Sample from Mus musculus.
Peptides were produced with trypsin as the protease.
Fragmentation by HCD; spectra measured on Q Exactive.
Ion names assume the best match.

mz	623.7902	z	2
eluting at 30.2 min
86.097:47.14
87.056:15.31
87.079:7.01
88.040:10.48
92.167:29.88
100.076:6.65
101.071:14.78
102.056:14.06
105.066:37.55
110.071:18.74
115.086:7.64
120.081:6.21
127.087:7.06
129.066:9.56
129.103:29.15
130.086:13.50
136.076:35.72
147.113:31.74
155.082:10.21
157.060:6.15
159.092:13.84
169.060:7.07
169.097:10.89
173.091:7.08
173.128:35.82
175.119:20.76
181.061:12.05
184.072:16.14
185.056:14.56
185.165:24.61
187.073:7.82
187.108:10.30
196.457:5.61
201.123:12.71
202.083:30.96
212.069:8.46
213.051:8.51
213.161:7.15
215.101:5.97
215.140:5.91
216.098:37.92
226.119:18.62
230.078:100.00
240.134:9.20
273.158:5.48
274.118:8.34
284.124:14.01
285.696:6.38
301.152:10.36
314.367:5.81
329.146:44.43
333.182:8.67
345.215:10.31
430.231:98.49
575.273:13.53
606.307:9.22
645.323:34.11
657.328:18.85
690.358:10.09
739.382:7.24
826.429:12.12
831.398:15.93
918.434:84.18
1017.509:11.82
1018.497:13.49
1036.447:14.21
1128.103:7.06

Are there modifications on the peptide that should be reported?
None to report.

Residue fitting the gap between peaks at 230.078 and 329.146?
The residue matching the gap of 99.068 is valine (V), residue mass 99.068.

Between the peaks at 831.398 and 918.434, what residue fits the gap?
That is a gap of 87.036, so it matches serine (S) (residue mass 87.032).

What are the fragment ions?
147.113  y1
333.182  y3
430.231  y4
645.323  y6
831.398  y7
918.434  y8
1017.509  y9
230.078  b2
329.146  b3
129.103  y1-H2O
130.086  y1-NH3
212.069  b2-H2O
213.051  b2-NH3
87.056  a1
202.083  a2
301.152  a3
127.087  internal-PG-CO
155.082  internal-PG
169.060  internal-GE-H2O
169.097  internal-VS-H2O
187.073  internal-GE
187.108  internal-VS
215.101  internal-DV
216.098  internal-SQ
226.119  internal-QP
274.118  internal-SW
284.124  internal-PGE
88.040  imm. D
101.071  imm. Q
102.056  imm. E
159.092  imm. W

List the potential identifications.
NDVSWSQPGEK (confidence 99%)